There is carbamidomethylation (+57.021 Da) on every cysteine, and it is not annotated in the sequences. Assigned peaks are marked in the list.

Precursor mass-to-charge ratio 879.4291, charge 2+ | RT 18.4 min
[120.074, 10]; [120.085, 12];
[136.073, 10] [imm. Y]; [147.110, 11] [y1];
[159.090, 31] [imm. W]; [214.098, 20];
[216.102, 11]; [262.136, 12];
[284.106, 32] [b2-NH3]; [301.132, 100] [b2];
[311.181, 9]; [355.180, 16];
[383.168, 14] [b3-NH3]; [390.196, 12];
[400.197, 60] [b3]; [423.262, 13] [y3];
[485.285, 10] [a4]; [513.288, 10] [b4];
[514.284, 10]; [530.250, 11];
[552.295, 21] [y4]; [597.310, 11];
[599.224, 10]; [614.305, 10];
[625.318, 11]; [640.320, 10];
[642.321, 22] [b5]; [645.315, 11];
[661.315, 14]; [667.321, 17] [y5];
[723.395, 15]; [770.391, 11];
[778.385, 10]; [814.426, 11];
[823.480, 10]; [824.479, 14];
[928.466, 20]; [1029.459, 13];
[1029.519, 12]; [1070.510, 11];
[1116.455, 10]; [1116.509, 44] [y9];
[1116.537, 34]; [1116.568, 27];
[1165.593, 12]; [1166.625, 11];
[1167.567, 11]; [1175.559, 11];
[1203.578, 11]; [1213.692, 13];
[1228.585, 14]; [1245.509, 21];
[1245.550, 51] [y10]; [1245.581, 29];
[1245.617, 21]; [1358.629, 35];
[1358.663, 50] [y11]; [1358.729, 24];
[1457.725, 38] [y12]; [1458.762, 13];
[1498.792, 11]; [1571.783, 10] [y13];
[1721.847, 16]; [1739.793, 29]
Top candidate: WNVLESTNFDEYLK
Conf.: almost certain, 99%
Mods: none | Error: +7.3 ppm | Explained intensity: 44% | Backbone bonds with an ion: 9 of 13 | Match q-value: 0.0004 | Protein match: Lipocln_cytosolic_FA-bd_dom domain-containing protein (A0A0K0DXV1) | Residues: 9-22 | Taxon: Strongyloides stercoralis

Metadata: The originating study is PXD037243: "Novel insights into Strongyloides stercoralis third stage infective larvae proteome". Sample from Strongyloides stercoralis. Conditions of this sample: material: infective third-stage larvae (iL3); time: 3 days agar plate culture; extract: RapiGest SF in TEAB lysate, tryptic digest. The protease here was trypsin. Analysis was carried out on TripleTOF 5600.